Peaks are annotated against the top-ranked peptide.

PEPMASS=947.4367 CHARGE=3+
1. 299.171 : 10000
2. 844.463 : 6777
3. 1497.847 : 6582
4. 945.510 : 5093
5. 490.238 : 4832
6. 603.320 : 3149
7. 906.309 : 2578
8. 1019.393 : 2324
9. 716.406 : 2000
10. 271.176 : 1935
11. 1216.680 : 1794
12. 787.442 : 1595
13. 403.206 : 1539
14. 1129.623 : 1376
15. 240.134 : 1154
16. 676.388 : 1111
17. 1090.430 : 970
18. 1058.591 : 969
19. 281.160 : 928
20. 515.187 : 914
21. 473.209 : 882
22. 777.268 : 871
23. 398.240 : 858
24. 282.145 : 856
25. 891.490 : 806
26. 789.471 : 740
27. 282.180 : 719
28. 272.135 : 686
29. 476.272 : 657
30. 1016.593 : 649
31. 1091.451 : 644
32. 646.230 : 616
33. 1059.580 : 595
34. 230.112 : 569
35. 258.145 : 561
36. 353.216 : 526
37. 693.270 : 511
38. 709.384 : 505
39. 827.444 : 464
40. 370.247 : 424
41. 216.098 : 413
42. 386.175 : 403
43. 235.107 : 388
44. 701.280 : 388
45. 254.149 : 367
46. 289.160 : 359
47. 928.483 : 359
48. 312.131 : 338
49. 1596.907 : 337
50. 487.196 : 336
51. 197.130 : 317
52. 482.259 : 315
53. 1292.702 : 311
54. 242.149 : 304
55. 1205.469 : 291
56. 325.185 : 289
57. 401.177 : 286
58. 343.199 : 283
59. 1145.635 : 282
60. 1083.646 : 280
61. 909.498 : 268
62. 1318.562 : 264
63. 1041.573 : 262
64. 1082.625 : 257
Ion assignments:
ion	m/z
y8	844.463
y9	945.510
y4	490.238
y5	603.320
b7	906.309
b8	1019.393
y6	716.406
y7	787.442
y3	403.206
y11	1129.623
b9	1090.430
y10	1058.591
b4	515.187
y4-NH3	473.209
b6	777.268
y2-NH3	272.135
b5	646.230
int(TGA)	230.112
y8-NH3	827.444
int(NT)	216.098
y3-NH3	386.175
a2	235.107
b12-H2O^2	701.280
y2	289.160
y9-NH3	928.483
a4	487.196
y12	1292.702
int(GAL)	242.149
int(ANNT)	401.177
int(ALTG)	343.199
y10-NH3	1041.573
Leading candidate: DFDHMMEIANNTEYALTGALLSNNR (firm, 99%)
Chemical formula: C120H186N34O42S2 | Calculated monoisotopic mass: 2839.2905 Da | Precursor error: -0.8 ppm | Intensity explained: 54% | Backbone bonds with an ion: 17 of 24 | Precursor neutral mass: 2839.288 Da | Order taken from the database: D1-H4, N10-E13, N24-R25
Probably co-isolated: NALVPAIAENLLSLSLEK [z=2] - b3 299.171, b4 398.240, y4 476.272, y6 676.388, y7 789.471, y9 1016.593, y10 1145.635, y11 1216.680, y14 1497.847

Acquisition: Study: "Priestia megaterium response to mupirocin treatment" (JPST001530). Organism: Priestia megaterium NBRC 15308 = ATCC 14581. Experimental condition: strain: NBRC 15308 (ATCC 14581). Protease: trypsin. The instrument used was Q Exactive.